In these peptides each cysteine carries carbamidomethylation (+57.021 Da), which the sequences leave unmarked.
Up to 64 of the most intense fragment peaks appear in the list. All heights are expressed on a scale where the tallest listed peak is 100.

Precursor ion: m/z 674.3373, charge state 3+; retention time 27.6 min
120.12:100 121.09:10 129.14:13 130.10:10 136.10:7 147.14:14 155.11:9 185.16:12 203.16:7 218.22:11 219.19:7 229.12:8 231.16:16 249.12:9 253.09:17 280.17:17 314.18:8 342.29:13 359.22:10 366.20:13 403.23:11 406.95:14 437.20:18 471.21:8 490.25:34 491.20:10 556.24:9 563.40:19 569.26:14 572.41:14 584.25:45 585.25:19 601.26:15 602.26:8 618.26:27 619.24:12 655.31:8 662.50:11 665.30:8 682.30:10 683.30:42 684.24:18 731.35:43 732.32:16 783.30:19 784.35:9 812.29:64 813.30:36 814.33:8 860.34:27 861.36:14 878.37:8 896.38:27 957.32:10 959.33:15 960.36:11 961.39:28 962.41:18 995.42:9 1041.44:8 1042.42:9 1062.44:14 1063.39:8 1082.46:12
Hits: {"HDIAFVEFTTELQSNAAK": "confident, 99%"}
Modifications: none
Calculated monoisotopic mass: 2019.9902 Da
Explained intensity: 72%
Bond coverage: 14 of 17
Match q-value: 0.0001
Observed mass: 2019.990 Da
Residues whose order the peaks leave open: H1-D2, I3-A4, N15-A16
Explained peaks: 120.12 imm F; 147.14 y1; 218.22 y2; 253.09 b2; 342.29 b6++; 366.20 b3 or y7++; 403.23 y4; 406.95 b7++; 437.20 b4; 471.21 b8-H2O++; 490.25 y5; 491.20 y5 13C; 556.24 a5; 572.41 b10-H2O++; 584.25 b5; 585.25 b5 13C; 601.26 y6-NH3; 602.26 y6-NH3 13C; 618.26 y6; 619.24 y6 13C; 655.31 a6; 665.30 b6-H2O; 683.30 b6; 684.24 b6 13C; 731.35 y7; 732.32 y7 13C; 812.29 b7; 813.30 b7 13C; 860.34 y8; 861.36 y8 13C; 959.33 b8; 960.36 b8 13C; 961.39 y9; 962.41 y9 13C; 1042.42 b9-H2O; 1062.44 y10; 1063.39 y10 13C

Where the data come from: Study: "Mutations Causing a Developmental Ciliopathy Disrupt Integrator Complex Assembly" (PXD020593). Species listed for the study: Drosophila melanogaster and Homo sapiens. The enzyme used for digestion was trypsin. Instrument: Orbitrap Fusion. MS2 resolution: low (0.5 m/z tolerance).